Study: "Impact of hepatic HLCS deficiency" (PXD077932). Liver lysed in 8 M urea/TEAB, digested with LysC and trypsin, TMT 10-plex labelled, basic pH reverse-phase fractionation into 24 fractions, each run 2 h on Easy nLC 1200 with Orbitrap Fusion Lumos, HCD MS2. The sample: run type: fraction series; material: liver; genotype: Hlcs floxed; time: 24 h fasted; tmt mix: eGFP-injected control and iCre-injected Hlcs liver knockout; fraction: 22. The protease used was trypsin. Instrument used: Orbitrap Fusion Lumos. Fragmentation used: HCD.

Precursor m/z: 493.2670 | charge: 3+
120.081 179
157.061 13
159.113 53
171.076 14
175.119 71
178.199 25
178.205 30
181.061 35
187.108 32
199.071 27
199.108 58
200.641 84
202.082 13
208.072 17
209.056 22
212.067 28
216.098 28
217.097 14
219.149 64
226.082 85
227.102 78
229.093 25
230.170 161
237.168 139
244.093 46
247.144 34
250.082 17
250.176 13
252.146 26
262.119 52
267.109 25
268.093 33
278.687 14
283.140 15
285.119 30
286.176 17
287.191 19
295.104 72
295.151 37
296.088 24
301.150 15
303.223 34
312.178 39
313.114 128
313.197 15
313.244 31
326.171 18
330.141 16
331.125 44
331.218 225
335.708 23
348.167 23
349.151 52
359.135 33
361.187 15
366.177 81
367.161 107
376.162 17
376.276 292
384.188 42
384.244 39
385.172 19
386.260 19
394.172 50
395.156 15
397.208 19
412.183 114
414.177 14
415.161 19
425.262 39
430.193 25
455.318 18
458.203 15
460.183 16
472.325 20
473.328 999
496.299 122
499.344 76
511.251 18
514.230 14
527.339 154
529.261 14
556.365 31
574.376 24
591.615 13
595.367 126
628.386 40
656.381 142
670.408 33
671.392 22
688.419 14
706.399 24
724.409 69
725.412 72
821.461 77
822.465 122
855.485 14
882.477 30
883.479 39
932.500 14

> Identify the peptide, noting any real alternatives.
ENSVVFNNTPK(tmt)
Probability: 0.99
Alternative assignments: none in contention

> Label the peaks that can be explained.
imm. F: 120.081
a2+: 216.098
b2-H2O+: 226.082
cleaved tag: 230.170
y2++: 237.168
b2+: 244.093
y3-H2O++: 278.687
internal NSV-H2O: 283.140
internal SVV: 286.176
internal NSV: 301.150
b3-H2O+: 313.114
internal NNT: 330.141
b3+: 331.125
y4-H2O++: 335.708
internal VFN: 361.187
internal FNN: 376.162
y1+: 376.276
b4-H2O+: 412.183
b4+: 430.193
y2-H2O+: 455.318
y2+: 473.328
b5-H2O+: 511.251
b5+: 529.261
y3-H2O+: 556.365
y3+: 574.376
y4-H2O+: 670.408
y4-NH3+: 671.392
y4+: 688.419
y6-NH3+: 932.500

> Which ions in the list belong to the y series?
y1, y2, y3 and y4.